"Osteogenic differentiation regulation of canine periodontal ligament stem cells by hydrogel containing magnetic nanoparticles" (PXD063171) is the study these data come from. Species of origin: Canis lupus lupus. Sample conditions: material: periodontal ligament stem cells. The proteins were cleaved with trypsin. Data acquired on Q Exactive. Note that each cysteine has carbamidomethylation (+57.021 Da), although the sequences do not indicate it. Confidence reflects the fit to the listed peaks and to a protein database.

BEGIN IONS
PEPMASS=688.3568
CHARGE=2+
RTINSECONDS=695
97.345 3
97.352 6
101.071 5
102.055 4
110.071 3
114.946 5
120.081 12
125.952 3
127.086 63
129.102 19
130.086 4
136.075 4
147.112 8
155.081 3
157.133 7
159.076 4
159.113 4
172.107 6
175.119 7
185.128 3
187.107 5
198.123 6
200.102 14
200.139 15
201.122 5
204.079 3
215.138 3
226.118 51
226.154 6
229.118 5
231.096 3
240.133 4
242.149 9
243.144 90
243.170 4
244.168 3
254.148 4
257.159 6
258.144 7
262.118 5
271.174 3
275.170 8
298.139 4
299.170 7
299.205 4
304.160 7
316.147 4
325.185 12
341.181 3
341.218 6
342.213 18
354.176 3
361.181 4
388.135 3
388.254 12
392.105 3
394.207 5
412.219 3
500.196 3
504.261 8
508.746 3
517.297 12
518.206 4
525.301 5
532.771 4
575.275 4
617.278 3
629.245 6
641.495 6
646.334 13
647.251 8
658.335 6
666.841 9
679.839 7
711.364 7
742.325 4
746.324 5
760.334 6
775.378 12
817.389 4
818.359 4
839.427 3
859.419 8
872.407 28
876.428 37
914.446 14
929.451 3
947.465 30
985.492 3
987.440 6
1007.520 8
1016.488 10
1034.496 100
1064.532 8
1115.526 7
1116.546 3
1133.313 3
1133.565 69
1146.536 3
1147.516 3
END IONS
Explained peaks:
147.112 y1
275.170 y2
388.254 y3
517.297 y4
646.334 y5
775.378 y6
876.428 y7
947.465 y8
1034.496 y9
1133.565 y10
243.144 b2
342.213 b3
859.419 b8
129.102 y1-18
130.086 y1-17
257.159 y2-18
258.144 y2-17
929.451 y8-18
1016.488 y9-18
508.746 y9-18(2+)
1116.546 y10-17
226.118 b2-17
325.185 b3-17
412.219 b4-17
679.839 p-17(2+)
159.076 internal SA
159.113 internal VS-28
187.107 internal VS
231.096 internal TE
242.149 internal LQ
271.174 internal K(carb)V
388.135 internal EEE
101.071 immonium Q
102.055 immonium E
Interpretation: AK(carb)VSATEEELQK (90%)
Modified residues: carbamylation on K2; Elemental formula: C57H98N16O23; Monoisotopic mass: 1374.6991 Da; Error: -0.0 ppm; Share of listed intensity explained: 57%; Taxon: Canis lupus